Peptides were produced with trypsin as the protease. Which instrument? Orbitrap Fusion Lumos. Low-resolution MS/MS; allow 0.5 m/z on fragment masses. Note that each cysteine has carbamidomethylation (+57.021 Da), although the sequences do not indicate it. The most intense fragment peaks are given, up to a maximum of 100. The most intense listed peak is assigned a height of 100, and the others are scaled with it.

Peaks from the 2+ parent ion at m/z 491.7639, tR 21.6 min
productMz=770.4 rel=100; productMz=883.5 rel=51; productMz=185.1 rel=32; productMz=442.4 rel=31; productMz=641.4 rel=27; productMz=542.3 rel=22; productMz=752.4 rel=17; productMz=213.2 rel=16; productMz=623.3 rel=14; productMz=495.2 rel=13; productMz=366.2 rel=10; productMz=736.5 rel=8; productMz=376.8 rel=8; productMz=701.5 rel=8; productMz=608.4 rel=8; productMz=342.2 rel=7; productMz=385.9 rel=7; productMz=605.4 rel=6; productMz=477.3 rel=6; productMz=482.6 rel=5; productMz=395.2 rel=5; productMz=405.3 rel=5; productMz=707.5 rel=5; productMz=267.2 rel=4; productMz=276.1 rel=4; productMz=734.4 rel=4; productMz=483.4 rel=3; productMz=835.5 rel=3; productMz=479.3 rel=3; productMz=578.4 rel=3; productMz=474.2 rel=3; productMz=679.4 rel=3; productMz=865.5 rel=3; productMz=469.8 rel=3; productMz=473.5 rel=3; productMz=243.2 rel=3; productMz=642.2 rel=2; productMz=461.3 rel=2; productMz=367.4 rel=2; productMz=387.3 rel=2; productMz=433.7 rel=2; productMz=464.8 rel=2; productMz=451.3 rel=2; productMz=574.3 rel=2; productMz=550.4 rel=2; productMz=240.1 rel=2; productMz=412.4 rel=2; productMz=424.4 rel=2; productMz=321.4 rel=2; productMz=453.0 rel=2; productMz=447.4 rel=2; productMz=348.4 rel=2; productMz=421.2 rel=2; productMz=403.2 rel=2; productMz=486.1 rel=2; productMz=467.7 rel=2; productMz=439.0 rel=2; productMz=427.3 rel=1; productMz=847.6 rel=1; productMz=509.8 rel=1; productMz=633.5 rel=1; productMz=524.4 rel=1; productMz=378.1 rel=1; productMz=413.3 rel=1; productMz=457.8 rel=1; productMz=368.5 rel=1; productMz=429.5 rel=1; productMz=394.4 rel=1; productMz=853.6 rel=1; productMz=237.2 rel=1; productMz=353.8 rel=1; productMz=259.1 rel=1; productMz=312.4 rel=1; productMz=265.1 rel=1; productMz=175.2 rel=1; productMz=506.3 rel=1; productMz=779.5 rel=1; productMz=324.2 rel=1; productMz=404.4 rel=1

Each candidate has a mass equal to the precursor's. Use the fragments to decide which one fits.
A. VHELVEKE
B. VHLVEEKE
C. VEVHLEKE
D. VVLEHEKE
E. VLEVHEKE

E, which is VLEVHEKE.

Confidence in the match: almost certain, 99%
Marked peaks:
  185.1 a2
  213.2 b2
  276.1 y2
  342.2 b3
  376.8 y6-H2O^2
  385.9 y6^2
  387.3 y3-H2O
  405.3 y3
  442.4 y7^2
  542.3 y4
  550.4 a5
  578.4 b5
  623.3 y5-H2O
  641.4 y5
  642.2 y5 isotope
  679.4 a6
  707.5 b6
  752.4 y6-H2O
  770.4 y6
  835.5 b7
  865.5 y7-H2O
  883.5 y7